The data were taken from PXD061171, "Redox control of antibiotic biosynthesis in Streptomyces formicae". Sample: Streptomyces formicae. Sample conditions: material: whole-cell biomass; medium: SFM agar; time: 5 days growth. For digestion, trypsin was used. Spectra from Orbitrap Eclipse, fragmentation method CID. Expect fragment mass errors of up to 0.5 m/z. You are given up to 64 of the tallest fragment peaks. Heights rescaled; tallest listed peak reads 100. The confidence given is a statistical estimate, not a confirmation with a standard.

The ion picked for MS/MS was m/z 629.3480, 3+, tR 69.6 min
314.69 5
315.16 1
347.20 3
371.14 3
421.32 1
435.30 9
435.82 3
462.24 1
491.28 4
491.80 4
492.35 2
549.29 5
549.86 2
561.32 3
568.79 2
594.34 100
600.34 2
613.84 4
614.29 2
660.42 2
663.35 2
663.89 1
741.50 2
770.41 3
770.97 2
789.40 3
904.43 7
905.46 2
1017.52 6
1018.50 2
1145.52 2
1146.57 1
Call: [TMTpro]-SVHLQLDEVVDTAR (99%)
Modifications: a TMTpro tag on the N-terminus; Chemical formula: C75[13C]7H137N21[15N]2O27; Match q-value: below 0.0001; Precursor neutral mass: 1885.022 Da
Marked peaks: 314.69 b3++; 347.20 y3; 371.14 b4++; 435.30 b5++; 462.24 y4; 491.28 b2; 491.80 b6++; 549.29 b7++; 561.32 y5; 600.34 a3; 613.84 b8++; 660.42 y6; 663.35 b9++; 741.50 b4; 770.41 b11++; 789.40 y7; 904.43 y8; 905.46 y8 M+1; 1017.52 y9; 1018.50 y9 M+1; 1145.52 y10; 1146.57 y10 M+1